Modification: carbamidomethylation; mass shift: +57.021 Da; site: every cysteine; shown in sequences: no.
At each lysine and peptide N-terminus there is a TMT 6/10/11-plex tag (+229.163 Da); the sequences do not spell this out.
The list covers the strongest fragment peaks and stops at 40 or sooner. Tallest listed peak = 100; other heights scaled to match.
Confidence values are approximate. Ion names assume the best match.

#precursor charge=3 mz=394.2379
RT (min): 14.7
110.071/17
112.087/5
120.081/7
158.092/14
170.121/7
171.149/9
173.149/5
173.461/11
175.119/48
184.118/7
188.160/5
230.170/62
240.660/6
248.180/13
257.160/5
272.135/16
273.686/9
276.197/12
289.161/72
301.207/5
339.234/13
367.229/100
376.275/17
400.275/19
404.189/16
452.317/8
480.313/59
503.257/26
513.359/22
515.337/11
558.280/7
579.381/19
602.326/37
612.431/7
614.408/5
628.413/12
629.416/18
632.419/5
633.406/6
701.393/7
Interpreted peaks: immonium H (110.071); immonium R-NH3 (112.087); y1-NH3 (158.092); y1 (175.119); b1²⁺ (184.118); cleaved tag (230.170); b2²⁺ (240.660); y2-NH3 (272.135); y2 (289.161); a1 (339.234); b1 (367.229); y3 (404.189); a2 (452.317); b2 (480.313); y4 (503.257); b3 (579.381); y5 (602.326); y6 (701.393)
Top candidate: HLVVVDNR, 0.99
Monoisotopic mass: 1179.6927 Da; Backbone bonds with an ion: 7 of 7; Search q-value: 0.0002; Protein: H(+)/Cl(-) exchange transporter 7 (CLCN7, P51798); Location: 768-775; Observed mass: 1179.692 Da; Stretches of unproven order: none

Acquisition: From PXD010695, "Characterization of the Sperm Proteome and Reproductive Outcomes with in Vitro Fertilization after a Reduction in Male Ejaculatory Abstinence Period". Organism: Homo sapiens. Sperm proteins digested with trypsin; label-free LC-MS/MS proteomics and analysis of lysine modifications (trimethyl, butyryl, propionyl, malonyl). Experimental condition: material: sperm from semen; clinical group: normal. The proteins underwent trypsin digestion. Which instrument and fragmentation? Orbitrap Fusion and HCD.